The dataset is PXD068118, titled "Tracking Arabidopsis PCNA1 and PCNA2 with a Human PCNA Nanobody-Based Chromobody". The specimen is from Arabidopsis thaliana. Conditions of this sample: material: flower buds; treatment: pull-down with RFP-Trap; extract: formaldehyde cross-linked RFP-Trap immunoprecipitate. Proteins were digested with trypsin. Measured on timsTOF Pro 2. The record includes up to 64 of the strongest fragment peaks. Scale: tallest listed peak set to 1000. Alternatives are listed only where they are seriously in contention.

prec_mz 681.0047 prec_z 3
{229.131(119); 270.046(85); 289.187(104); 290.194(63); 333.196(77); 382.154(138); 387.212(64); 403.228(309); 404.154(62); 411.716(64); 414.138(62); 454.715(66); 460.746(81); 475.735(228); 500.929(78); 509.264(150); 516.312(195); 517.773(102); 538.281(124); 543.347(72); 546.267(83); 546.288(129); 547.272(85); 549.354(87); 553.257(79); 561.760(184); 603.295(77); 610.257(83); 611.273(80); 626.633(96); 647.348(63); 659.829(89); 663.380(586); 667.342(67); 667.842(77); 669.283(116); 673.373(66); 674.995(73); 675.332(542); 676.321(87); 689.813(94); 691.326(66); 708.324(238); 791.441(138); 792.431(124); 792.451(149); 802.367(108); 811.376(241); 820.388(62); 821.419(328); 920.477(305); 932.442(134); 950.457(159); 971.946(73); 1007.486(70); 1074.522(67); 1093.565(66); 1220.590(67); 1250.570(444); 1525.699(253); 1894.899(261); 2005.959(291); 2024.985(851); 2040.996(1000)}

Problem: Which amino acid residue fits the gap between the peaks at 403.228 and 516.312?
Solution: The residue mass of leucine or isoleucine (L/I) is 113.084, which matches the gap of 113.084.

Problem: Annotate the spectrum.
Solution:
ion	m/z
y3	289.187
y4	403.228
y5	516.312
y6	663.380
y7	791.441
y8	920.477
y8^2	460.746
y9^2	517.773
y10^2	546.288
y11	1220.590
y12^2	667.342
b6	708.324
b7	821.419
b8	950.457
b8^2	475.735
b9	1007.486
b11	1250.570
b12^2	689.813
b13	1525.699
b17	1894.899
y10-NH3	1074.522
b8-H2O	932.442
b14-NH3^2	811.376
precursor-H2O^3	674.995
precursor-NH3^3	675.332
precursor	2040.996
y12^2 iso1	667.842

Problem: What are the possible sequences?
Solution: EHNIDVLEGNEQFINAAK
Estimated confidence: 0.99